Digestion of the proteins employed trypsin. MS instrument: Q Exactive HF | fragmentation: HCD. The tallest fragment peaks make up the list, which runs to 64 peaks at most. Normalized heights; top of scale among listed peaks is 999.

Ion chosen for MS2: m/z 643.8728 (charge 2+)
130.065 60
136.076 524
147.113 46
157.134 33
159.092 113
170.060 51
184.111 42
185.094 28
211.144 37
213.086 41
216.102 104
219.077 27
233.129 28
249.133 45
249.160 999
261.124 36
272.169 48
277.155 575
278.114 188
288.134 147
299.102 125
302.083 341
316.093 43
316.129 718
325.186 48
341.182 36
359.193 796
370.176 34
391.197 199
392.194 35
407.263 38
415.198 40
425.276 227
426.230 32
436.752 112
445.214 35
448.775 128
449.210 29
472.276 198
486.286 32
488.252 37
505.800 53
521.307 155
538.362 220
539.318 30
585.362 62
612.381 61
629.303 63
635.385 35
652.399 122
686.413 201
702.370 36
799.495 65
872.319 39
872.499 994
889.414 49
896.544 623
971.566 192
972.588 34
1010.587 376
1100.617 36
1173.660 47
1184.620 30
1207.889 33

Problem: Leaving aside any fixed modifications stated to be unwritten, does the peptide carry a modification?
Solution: Nope.

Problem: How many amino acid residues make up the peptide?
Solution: Peptide length = 11 residues.

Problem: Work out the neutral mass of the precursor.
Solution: A neutral mass of 1285.731 Da follows from (m/z − 1.00728) × 2.

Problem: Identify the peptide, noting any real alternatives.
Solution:
1. IYNPLTLIPDK, very high, 99%

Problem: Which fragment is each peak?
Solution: {"immonium Y": 136.076, "y1": 147.113, "internal PD-CO": 185.094, "internal PL": 211.144, "internal PD": 213.086, "a2": 249.160, "b2": 277.155, "internal YN": 278.114, "internal NPL": 325.186, "y3-H2O": 341.182, "y3": 359.193, "b3": 391.197, "internal PLTL": 425.276, "y8++": 448.775, "y4": 472.276, "b4": 488.252, "y9++": 505.800, "internal PLTLI": 538.362, "y5": 585.362, "y6": 686.413, "y7": 799.495, "y8": 896.544, "y9": 1010.587, "y10": 1173.660}

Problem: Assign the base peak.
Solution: The ion a2 accounts for m/z 249.160: the first 2 residues (IY), charge 1+, minus CO.

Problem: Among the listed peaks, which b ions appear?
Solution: b2, b3 and b4.

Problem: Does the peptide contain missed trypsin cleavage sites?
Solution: The peptide contains none.

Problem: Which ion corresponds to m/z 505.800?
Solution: That's y9++ at m/z 505.800, in other words the last 9 residues (NPLTLIPDK), charge 2+.